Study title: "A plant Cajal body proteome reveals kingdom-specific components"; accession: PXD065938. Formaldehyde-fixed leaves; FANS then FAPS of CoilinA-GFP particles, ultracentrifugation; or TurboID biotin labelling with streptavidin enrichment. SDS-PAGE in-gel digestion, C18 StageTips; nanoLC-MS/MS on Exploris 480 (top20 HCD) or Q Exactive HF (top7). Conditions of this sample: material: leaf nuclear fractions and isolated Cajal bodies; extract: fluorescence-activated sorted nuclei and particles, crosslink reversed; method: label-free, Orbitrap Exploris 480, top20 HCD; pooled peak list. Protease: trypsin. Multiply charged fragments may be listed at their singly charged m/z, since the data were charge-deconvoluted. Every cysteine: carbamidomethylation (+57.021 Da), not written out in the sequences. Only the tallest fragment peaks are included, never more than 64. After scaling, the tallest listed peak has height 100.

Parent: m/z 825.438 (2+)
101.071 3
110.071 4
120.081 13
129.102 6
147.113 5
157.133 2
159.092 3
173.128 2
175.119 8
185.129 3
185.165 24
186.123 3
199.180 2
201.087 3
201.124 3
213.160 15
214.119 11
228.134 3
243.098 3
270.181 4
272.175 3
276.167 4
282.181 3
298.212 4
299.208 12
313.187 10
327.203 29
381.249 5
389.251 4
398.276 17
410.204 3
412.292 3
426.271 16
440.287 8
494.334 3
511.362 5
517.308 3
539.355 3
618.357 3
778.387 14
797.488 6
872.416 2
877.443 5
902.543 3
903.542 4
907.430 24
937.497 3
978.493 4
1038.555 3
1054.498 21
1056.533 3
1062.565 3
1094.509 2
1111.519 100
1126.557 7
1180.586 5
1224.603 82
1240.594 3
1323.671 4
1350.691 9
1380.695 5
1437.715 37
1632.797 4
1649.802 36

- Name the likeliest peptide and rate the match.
  VLGGVLGFECTQLTR
Conf.: high, 99%

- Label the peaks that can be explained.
  101.07 imm(Q) | 120.08 imm(F) | 175.12 y1 | 185.17 a2 | 213.16 b2 | 214.12 internal GGV | 228.13 internal LGG | 270.18 b3 | 276.17 y2 | 299.21 a4 | 327.20 b4 | 389.25 y3 | 398.28 a5 | 426.27 b5 | 511.36 a6 | 517.31 y4 | 539.36 b6 | 618.36 y5 | 778.39 y6 | 907.43 y7 | 1054.50 y8 | 1111.52 y9 | 1224.60 y10 | 1323.67 y11 | 1380.70 y12 | 1437.72 y13